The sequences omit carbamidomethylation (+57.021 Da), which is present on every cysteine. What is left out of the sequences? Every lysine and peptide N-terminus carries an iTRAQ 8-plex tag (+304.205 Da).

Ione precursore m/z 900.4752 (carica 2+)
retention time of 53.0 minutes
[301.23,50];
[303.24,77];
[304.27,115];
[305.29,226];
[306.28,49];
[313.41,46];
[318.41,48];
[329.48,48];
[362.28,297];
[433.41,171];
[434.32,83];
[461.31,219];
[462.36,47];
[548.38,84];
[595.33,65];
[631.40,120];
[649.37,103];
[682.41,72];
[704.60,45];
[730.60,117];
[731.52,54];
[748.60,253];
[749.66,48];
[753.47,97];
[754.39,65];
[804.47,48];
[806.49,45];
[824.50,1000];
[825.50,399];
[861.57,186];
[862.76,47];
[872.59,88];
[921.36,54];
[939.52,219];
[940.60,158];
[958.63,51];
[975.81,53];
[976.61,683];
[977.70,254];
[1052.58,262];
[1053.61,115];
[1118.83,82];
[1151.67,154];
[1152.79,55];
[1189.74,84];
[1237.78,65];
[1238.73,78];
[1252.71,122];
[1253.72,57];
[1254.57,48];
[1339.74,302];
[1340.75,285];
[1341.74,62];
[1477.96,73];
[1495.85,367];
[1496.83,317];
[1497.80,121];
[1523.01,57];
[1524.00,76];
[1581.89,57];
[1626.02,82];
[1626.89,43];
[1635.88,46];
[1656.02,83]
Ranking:
* GVSTVIDAASGTFDR (99%)
PTMs: only the fixed ones
Formula: C70[13C]7H126N21[15N]O27
Monoisotopic mass: 1798.9368 Da
Bonds covered: 11 of 14
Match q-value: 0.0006
Protein: BCAS3 microtubule associated cell migration factor (Bcas3, A0A8I6GK77)
Residues: 799-813
Residues whose order the peaks leave open: G11-D14
Identified fragments: 362.28 b1, 433.41 a2, 461.31 b2, 462.36 b2 M+1, 548.38 b3, 595.33 y5, 631.40 b4-H2O, 649.37 b4, 682.41 y6, 730.60 b5-H2O, 748.60 b5, 749.66 b5 M+1, 753.47 y7, 806.49 y8-H2O, 824.50 y8, 825.50 y8 M+1, 861.57 b6, 862.76 b6 M+1, 939.52 y9, 940.60 y9 M+1, 958.63 b7-H2O, 976.61 b7, 977.70 b7 M+1, 1052.58 y10, 1053.61 y10 M+1, 1118.83 b9, 1151.67 y11, 1152.79 y11 M+1, 1252.71 y12, 1253.72 y12 M+1, 1339.74 y13, 1340.75 y13 M+1, 1626.02 b14, 1626.89 b14 M+1

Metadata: Taxonomy: Rattus rattus. Conditions of this sample: material: INS-1E insulinoma cells; strain: INS-1E. Cleavage enzyme: trypsin. Instrument: LTQ Orbitrap Velos (fragmentation by CID). Fragments were measured at unit resolution, so match them within 0.5 m/z.